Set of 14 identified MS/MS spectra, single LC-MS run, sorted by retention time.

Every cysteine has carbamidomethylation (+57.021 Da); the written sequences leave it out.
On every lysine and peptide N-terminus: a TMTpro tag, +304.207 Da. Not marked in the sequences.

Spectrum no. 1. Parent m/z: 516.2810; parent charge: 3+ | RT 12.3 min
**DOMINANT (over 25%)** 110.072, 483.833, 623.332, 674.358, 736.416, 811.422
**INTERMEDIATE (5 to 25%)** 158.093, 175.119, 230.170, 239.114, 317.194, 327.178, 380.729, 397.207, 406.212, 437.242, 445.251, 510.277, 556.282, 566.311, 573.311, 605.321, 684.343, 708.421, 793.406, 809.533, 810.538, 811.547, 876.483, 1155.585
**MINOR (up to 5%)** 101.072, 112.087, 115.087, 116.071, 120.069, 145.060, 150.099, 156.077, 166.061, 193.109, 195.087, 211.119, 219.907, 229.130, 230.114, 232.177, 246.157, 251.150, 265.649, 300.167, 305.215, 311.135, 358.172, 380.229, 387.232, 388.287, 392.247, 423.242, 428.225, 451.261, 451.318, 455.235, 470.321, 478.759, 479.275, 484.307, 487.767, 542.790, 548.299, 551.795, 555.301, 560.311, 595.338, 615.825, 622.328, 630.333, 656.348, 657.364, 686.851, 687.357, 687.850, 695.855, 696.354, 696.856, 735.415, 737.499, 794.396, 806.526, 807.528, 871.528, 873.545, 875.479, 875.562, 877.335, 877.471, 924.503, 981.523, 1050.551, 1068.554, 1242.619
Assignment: SSSGIHTQQAAR - 0.99
Precursor mass error: +1.8 ppm
Peaks accounted for: imm(Q) at 101.072; imm(H) at 110.072; imm(R-NH3) at 112.087; int. SG at 145.060; y1-NH3 at 158.093; y1 at 175.119; int. HT-CO at 211.119; y2-NH3 at 229.130; int. TQ at 230.114; int. HT at 239.114; y2 at 246.157; int. IH at 251.150; y3-NH3 at 300.167; intact tag at 305.215; y3 at 317.194; int. TQQ at 358.172; b1 at 392.247; y7-H2O²⁺ at 397.207; y7²⁺ at 406.212; y4-NH3 at 428.225; b6²⁺ at 437.242; y4 at 445.251; b7-H2O²⁺ at 478.759; b2 at 479.275; b7²⁺ at 487.767; prec-H2O³⁺ at 510.277; b8-H2O²⁺ at 542.790; b3-H2O at 548.299; b8²⁺ at 551.795; y5-NH3 at 556.282; b3 at 566.311; y5 at 573.311; a4 at 595.338; b4-H2O at 605.321; b9²⁺ at 615.825; b4 at 623.332; y6-H2O at 656.348; y6 at 674.358; a5 at 708.421; b5 at 736.416; y7-H2O at 793.406; y7-NH3 at 794.396; y7 at 811.422; y8 at 924.503; y9 at 981.523; y10-H2O at 1050.551; y10 at 1068.554; y11 at 1155.585

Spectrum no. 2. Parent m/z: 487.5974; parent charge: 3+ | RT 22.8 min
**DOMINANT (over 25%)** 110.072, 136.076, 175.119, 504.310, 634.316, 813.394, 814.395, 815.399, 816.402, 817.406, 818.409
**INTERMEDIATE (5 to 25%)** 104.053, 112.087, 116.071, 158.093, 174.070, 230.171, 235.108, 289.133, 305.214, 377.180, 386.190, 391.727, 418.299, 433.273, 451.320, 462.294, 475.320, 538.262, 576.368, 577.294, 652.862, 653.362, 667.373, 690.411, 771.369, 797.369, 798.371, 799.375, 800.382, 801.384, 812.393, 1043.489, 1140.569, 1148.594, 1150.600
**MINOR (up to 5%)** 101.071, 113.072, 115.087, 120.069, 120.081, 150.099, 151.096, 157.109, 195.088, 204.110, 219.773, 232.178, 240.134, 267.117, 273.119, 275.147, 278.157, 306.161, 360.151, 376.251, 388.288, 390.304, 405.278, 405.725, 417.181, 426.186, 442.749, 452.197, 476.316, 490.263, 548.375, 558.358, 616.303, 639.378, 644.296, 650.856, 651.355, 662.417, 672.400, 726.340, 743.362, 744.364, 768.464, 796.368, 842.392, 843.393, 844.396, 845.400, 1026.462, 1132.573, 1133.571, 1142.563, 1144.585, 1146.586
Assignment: IGTNHGSLSDR - 0.99
Precursor mass error: -0.0 ppm
Peaks accounted for: imm(H) at 110.072; imm(R-NH3) at 112.087; y1-H2O at 157.109; y1-NH3 at 158.093; y1 at 175.119; y2-NH3 at 273.119; intact tag at 305.214; y3-NH3 at 360.151; y3 at 377.180; y7²⁺ at 386.190; a1 at 390.304; b5-NH3²⁺ at 405.725; b1 at 418.299; b6²⁺ at 442.749; b2 at 475.320; y4 at 490.263; a3 at 548.375; b3-H2O at 558.358; b3 at 576.368; y5 at 577.294; y6-H2O at 616.303; y6 at 634.316; a4 at 662.417; b4-H2O at 672.400; b4 at 690.411; y7 at 771.369; y10-NH3 at 1026.462; y10 at 1043.489

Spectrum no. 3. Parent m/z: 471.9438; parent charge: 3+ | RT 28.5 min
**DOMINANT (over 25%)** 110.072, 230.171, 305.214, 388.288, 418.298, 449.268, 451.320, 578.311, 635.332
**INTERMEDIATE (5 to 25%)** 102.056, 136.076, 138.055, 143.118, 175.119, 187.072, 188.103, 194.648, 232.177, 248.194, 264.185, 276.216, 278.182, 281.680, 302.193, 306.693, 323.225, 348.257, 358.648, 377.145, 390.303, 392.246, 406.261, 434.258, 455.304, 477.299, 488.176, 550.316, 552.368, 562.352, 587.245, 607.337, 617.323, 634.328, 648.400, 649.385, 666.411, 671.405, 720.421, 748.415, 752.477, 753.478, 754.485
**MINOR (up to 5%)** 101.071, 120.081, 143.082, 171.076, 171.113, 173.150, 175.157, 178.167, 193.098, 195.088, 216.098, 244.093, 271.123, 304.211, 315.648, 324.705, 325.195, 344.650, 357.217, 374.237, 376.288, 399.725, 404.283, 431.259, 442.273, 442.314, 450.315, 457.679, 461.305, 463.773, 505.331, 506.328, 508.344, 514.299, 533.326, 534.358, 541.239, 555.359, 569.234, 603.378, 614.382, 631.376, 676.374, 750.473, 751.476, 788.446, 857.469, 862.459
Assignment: SGEGLNTK - 0.99
Precursor mass error: -1.7 ppm
Peaks accounted for: imm(E) at 102.056; int. GEG at 244.093; intact tag at 305.214; y3-H2O²⁺ at 324.705; y3-NH3²⁺ at 325.195; b1 at 392.246; b2-H2O at 431.259; b2 at 449.268; y1 at 451.320; y2-H2O at 534.358; a3 at 550.316; y2 at 552.368; b3 at 578.311; a4 at 607.337; b4-H2O at 617.323; b4 at 635.332; y3-H2O at 648.400; y3-NH3 at 649.385; y3 at 666.411; a5 at 720.421; b5 at 748.415; b6 at 862.459

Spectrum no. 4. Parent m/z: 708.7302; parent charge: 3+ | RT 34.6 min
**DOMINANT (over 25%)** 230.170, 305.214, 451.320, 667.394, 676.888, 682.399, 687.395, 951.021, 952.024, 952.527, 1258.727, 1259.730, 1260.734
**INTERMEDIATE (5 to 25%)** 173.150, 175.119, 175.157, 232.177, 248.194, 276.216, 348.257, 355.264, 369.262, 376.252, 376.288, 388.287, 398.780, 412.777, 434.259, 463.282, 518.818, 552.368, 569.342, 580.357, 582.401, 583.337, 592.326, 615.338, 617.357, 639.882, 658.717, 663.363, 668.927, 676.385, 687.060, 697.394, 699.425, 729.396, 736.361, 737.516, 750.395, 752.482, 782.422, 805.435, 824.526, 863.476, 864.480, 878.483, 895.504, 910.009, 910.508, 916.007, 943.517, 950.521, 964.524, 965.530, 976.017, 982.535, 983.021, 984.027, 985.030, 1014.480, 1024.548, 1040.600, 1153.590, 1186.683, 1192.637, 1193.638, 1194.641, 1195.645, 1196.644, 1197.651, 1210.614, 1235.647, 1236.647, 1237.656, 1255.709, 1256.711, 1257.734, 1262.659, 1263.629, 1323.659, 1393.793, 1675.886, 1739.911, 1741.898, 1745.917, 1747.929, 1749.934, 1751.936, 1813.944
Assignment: KSM(+15.99)EELDSEK - 0.99
Precursor mass error: +4.0 ppm
Peaks accounted for: intact tag at 305.214; b1²⁺ at 369.262; b2²⁺ at 412.777; y1 at 451.320; y2 at 580.357; b5²⁺ at 615.338; b6-NH3²⁺ at 663.363; y3 at 667.394; prec-CH4SO³⁺ at 687.395; b7²⁺ at 729.396; b1 at 737.516; y4 at 782.422; y5-NH3 at 878.483; y5 at 895.504; y6 at 1024.548; y7 at 1153.590; y9-CH4SO at 1323.659

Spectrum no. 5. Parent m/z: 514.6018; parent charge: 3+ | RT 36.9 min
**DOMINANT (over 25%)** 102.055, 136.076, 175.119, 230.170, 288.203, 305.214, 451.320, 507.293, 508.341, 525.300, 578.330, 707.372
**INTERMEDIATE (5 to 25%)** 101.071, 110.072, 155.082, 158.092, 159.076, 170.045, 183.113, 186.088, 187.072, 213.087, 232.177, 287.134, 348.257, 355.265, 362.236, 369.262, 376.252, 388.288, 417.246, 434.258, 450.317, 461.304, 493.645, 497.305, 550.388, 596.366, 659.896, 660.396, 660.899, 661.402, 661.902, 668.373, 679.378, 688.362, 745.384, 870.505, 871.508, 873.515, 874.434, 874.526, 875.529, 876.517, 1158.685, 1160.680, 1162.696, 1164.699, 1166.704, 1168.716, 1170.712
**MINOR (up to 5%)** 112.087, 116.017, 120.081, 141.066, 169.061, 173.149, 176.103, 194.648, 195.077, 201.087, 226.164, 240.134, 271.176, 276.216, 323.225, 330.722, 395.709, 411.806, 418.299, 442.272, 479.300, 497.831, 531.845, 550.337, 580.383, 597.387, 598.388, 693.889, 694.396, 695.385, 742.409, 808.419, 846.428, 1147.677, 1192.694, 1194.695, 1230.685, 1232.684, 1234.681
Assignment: GYYGECGK - 0.99
Precursor mass error: -0.3 ppm
Peaks accounted for: imm(E) at 102.055; imm(Y) at 136.076; y1²⁺ at 226.164; intact tag at 305.214; b1 at 362.236; y1 at 451.320; a2 at 497.305; b2-H2O at 507.293; y2 at 508.341; b2 at 525.300; y3 at 668.373; b3 at 688.362; b4 at 745.384; a5 at 846.428; b5 at 874.434

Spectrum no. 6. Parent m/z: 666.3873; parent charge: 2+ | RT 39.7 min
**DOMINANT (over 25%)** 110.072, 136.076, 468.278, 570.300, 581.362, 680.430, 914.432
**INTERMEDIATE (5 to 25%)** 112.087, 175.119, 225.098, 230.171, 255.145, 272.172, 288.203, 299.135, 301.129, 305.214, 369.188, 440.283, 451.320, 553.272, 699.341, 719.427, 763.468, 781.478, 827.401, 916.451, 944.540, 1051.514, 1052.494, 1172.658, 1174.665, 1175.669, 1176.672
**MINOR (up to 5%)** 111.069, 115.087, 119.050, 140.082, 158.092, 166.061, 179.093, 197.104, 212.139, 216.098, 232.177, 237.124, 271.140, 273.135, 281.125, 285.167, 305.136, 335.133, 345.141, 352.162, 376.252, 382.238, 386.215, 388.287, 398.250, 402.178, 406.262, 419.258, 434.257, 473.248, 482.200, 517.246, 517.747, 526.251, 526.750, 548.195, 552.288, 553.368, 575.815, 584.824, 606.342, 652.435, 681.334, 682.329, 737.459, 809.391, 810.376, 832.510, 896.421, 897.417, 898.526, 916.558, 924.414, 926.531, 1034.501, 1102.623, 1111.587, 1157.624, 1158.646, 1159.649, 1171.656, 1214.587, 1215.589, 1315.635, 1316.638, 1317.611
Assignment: ETALLNNPR - 0.90
Precursor mass error: +5.3 ppm
Peaks accounted for: imm(R-NH3) at 112.087; y1-NH3 at 158.092; y1 at 175.119; y2-NH3 at 255.145; y2 at 272.172; intact tag at 305.214; y3-NH3 at 369.188; y3 at 386.215; a1 at 406.262; b1 at 434.257; b3 at 606.342; b4 at 719.427; b5 at 832.510
Likely interfering peptide: YLVTYHSQEPSNPR (3+, m/z 665.68): y4 at 473.248; y5 at 570.300; b2 at 581.362; b3 at 680.430; y6 at 699.341; b4 at 781.478; y7 at 827.401; y8 at 914.432; b5 at 944.540

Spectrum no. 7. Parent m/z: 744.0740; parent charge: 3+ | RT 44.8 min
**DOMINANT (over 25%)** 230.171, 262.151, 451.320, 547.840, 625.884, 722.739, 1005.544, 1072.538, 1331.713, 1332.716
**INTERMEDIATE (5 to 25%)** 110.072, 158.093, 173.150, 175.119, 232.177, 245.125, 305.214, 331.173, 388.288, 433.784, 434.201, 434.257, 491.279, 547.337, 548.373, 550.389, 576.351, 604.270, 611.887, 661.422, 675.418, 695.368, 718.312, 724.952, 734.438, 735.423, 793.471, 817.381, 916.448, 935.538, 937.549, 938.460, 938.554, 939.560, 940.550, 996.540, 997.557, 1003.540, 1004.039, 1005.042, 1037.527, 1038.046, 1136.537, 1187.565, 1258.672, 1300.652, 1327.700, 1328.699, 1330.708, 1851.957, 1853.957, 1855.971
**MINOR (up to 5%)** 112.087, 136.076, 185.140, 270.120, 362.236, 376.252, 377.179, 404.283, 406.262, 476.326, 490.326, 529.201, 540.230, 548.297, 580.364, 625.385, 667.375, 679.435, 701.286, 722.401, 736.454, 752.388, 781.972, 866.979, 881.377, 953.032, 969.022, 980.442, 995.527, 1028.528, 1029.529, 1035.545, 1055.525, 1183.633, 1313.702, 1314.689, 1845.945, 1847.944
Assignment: EKLDGVVVNGSM(+15.99)DSR - 0.99
Precursor mass error: +3.6 ppm
Peaks accounted for: imm(R-NH3) at 112.087; y1-NH3 at 158.093; y1 at 175.119; y2-NH3 at 245.125; y2 at 262.151; intact tag at 305.214; y3 at 377.179; a1 at 406.262; b2²⁺ at 433.784; b1 at 434.257; b3²⁺ at 490.326; b4²⁺ at 547.840; b5²⁺ at 576.351; y6-CH4SO at 604.270; b6²⁺ at 625.884; int. KLD at 661.422; b7²⁺ at 675.418; y7-CH4SO at 718.312; prec-CH4SO³⁺ at 722.739; b8²⁺ at 724.952; b9²⁺ at 781.972; y8-CH4SO at 817.381; y8 at 881.377; y9-CH4SO at 916.448; y9 at 980.442; y11-CH4SO at 1072.538; y11 at 1136.537; y12-CH4SO at 1187.565; y13-CH4SO at 1300.652
Likely interfering peptide: GEGFGGEVK (2+, m/z 744.42): y1 at 451.320; b2 at 491.279; b3 at 548.297; y2 at 550.389; y3 at 679.435; b4 at 695.368; y4 at 736.454; b5 at 752.388; y5 at 793.471; b7 at 938.460; b8 at 1037.527

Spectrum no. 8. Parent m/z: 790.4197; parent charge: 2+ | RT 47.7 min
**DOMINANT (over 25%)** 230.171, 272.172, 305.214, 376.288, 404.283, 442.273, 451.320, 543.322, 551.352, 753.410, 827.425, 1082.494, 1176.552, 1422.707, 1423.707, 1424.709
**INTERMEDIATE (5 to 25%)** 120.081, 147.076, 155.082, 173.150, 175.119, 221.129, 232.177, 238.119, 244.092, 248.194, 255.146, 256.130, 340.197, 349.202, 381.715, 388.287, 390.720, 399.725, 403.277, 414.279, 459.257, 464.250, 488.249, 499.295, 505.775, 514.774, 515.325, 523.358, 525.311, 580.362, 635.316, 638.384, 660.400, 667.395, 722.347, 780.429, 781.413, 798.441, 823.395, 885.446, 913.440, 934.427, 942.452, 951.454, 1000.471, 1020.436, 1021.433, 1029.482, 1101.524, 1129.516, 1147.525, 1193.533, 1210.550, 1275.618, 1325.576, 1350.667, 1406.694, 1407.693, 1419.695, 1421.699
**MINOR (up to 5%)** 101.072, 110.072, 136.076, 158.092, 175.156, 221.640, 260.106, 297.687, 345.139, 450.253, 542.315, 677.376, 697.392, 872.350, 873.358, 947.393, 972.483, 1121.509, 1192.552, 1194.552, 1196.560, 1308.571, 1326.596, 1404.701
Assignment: VFSDCSEK - 0.99
Precursor mass error: +2.5 ppm
Peaks accounted for: imm(F) at 120.081; intact tag at 305.214; a1 at 376.288; b1 at 404.283; y1 at 451.320; a2 at 523.358; b2 at 551.352; y2 at 580.362; b3 at 638.384; y3 at 667.395; b4 at 753.410; prec-H2O²⁺ at 781.413; y4 at 827.425; a5 at 885.446; b5 at 913.440; y5 at 942.452; a6 at 972.483; b6 at 1000.471; y6 at 1029.482; a7 at 1101.524; b7 at 1129.516; y7 at 1176.552

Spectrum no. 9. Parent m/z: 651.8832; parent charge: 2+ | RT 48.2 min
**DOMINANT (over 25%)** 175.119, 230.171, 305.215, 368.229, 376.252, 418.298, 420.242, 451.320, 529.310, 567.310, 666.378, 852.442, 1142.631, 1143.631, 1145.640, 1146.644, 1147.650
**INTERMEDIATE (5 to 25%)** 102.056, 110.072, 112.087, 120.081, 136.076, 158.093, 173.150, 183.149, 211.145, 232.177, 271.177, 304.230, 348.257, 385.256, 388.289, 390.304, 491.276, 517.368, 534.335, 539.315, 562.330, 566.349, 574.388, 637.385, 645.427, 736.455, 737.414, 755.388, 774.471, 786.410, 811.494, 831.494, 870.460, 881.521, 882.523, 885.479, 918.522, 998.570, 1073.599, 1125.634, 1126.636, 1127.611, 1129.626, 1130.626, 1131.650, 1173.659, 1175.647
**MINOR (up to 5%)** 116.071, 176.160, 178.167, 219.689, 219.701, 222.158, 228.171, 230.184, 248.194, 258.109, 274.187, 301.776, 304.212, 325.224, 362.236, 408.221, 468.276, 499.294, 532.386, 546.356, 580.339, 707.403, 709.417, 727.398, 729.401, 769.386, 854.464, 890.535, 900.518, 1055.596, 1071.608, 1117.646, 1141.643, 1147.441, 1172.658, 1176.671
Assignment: LVGAEGSPIR - 0.90
Precursor mass error: -8.4 ppm
Peaks accounted for: imm(E) at 102.056; imm(R-NH3) at 112.087; y1-NH3 at 158.093; y1 at 175.119; y2-NH3 at 271.177; intact tag at 305.215; y3-NH3 at 368.229; y3 at 385.256; a1 at 390.304; b1 at 418.298; b2 at 517.368; y5 at 529.310; b3 at 574.388; b4 at 645.427; y8-NH3 at 769.386; b5 at 774.471; y8 at 786.410; b6 at 831.494; y9 at 885.479; b7-H2O at 900.518; b7 at 918.522

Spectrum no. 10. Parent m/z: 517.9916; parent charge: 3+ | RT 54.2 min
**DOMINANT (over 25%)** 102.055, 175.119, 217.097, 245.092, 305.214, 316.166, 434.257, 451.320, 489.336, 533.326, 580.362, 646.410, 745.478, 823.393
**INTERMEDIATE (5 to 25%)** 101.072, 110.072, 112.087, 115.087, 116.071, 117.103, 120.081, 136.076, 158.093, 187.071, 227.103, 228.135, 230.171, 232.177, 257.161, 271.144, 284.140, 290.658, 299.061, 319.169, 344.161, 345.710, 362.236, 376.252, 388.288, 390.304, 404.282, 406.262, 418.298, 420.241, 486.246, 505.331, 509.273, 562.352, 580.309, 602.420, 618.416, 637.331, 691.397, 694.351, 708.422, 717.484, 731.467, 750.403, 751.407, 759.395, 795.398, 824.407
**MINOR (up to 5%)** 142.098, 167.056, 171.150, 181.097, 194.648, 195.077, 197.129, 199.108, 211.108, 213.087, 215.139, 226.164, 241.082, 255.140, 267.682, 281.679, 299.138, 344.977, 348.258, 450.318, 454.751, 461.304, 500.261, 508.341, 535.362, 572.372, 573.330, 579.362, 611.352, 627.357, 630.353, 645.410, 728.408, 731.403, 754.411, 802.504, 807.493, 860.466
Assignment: EVLVVQEK - 0.99
Precursor mass error: +0.1 ppm
Peaks accounted for: imm(Q) at 101.072; imm(E) at 102.055; y1²⁺ at 226.164; y2-H2O²⁺ at 281.679; intact tag at 305.214; y3-H2O²⁺ at 345.710; a1 at 406.262; b1 at 434.257; y1 at 451.320; a2 at 505.331; b2 at 533.326; y2-H2O at 562.352; y2 at 580.362; a3 at 618.416; b3 at 646.410; y3-NH3 at 691.397; y3 at 708.422; a4 at 717.484; b4 at 745.478; y4 at 807.493

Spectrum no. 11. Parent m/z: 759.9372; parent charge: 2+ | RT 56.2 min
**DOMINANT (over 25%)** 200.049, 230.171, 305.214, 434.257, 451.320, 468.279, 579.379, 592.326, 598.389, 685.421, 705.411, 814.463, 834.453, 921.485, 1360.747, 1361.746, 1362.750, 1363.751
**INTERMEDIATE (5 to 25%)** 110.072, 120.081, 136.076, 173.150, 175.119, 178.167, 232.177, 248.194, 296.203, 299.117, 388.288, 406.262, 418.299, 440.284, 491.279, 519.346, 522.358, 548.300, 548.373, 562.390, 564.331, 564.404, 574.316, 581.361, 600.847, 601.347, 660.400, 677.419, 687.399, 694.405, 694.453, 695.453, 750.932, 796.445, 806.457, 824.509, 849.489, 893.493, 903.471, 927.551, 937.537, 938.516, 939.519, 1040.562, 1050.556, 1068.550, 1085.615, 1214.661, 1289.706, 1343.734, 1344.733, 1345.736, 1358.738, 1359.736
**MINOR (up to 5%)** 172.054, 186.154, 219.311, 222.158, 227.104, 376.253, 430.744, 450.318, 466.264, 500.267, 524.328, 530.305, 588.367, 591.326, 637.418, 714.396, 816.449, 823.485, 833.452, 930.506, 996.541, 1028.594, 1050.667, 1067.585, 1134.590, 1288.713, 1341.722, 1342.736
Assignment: EGTIESFK - 0.99
Precursor mass error: +0.8 ppm
Peaks accounted for: imm(F) at 120.081; intact tag at 305.214; a1 at 406.262; b1 at 434.257; y1 at 451.320; b2 at 491.279; a3 at 564.331; b3-H2O at 574.316; y2-NH3 at 581.361; b3 at 592.326; y2 at 598.389; a4 at 677.419; y3 at 685.421; b4-H2O at 687.399; b4 at 705.411; prec-H2O²⁺ at 750.932; a5 at 806.457; y4 at 814.463; b5-H2O at 816.449; b5 at 834.453; a6 at 893.493; b6-H2O at 903.471; b6 at 921.485; y5 at 927.551; y6 at 1028.594; a7 at 1040.562; b7 at 1068.550; y7 at 1085.615

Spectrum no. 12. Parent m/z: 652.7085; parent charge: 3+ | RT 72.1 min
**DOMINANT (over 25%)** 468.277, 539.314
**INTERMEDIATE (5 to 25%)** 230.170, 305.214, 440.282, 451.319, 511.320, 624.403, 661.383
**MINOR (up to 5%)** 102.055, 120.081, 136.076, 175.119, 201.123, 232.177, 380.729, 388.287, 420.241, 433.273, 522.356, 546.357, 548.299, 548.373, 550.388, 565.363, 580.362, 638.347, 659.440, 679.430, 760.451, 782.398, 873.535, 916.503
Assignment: DQIVSSLTEVEK - 0.90
Precursor mass error: -1.8 ppm
Peaks accounted for: imm(E) at 102.055; intact tag at 305.214; b1 at 420.241; y1 at 451.319; b2 at 548.299; y2 at 580.362; b3 at 661.383; y3 at 679.430; b4 at 760.451; b6-H2O at 916.503

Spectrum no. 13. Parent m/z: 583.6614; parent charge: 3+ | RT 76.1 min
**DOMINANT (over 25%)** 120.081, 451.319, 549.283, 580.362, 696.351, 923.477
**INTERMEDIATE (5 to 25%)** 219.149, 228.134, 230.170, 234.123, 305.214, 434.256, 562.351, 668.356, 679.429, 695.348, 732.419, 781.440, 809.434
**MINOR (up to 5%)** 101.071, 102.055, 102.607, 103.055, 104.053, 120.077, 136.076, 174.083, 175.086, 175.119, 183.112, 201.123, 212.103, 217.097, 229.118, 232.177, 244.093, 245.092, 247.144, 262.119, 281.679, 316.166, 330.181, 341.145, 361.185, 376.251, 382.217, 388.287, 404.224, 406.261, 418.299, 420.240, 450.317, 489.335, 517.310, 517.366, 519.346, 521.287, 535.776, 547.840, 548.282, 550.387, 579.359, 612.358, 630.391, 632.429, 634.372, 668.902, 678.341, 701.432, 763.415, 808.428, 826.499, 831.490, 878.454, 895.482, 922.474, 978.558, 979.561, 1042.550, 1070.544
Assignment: EDFINFVEK - 0.99
Precursor mass error: -1.0 ppm
Peaks accounted for: imm(E) at 102.055; imm(F) at 120.081; int. VE-CO at 201.123; int. FV-CO at 219.149; int. IN at 228.134; int. VE at 229.118; int. NF-CO at 234.123; int. FV at 247.144; int. NF at 262.119; y2-H2O²⁺ at 281.679; intact tag at 305.214; int. NFV at 361.185; a1 at 406.261; b1 at 434.256; y1 at 451.319; a2 at 521.287; b2 at 549.283; y2-H2O at 562.351; y2 at 580.362; a3 at 668.356; b3-H2O at 678.341; y3 at 679.429; b3 at 696.351; a4 at 781.440; b4 at 809.434; y4 at 826.499; a5 at 895.482; b5 at 923.477; a6 at 1042.550; b6 at 1070.544

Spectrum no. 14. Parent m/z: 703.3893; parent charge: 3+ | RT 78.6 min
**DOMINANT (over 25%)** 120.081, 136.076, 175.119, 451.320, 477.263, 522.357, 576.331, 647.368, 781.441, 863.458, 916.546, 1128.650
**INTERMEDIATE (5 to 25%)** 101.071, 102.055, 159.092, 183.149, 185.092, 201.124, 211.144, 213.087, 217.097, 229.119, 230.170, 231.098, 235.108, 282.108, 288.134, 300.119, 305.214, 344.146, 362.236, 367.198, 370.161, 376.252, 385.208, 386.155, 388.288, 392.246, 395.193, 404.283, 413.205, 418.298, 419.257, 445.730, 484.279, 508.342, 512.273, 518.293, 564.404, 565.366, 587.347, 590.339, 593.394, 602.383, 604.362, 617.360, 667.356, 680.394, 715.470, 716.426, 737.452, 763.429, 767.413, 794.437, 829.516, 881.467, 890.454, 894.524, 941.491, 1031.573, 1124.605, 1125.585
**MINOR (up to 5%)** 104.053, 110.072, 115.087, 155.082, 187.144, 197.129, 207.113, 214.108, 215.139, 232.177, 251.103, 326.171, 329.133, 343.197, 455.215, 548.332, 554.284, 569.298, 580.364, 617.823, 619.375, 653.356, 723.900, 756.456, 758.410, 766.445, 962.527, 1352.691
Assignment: GDVAFSVPDSLVVTLER - 0.99
Precursor mass error: -1.2 ppm
Peaks accounted for: imm(E) at 102.055; imm(F) at 120.081; y1 at 175.119; int. PDS-H2O at 282.108; int. PDS at 300.119; intact tag at 305.214; b1 at 362.236; int. PDSL at 413.205; b2 at 477.263; int. PDSLV at 512.273; y4 at 518.293; a3 at 548.332; b3 at 576.331; y5 at 617.360; a4 at 619.375; b4 at 647.368; y6 at 716.426; y14-NH3²⁺ at 758.410; a5 at 766.445; b5 at 794.437; y7 at 829.516; b6-H2O at 863.458; b6 at 881.467; y8 at 916.546; b7-H2O at 962.527; y9 at 1031.573

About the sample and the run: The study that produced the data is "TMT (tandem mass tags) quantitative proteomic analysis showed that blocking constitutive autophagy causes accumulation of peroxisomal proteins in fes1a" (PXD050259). The sample was obtained from Arabidopsis thaliana. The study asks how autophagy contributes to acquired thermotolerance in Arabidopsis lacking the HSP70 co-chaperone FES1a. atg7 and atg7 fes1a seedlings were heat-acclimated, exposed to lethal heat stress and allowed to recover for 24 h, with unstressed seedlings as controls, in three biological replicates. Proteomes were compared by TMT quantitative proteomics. Experimental condition: material: seedlings; medium: MS solid medium. Proteins were cut into peptides with trypsin. Tandem mass spectra were obtained on Q Exactive HF by means of HCD fragmentation.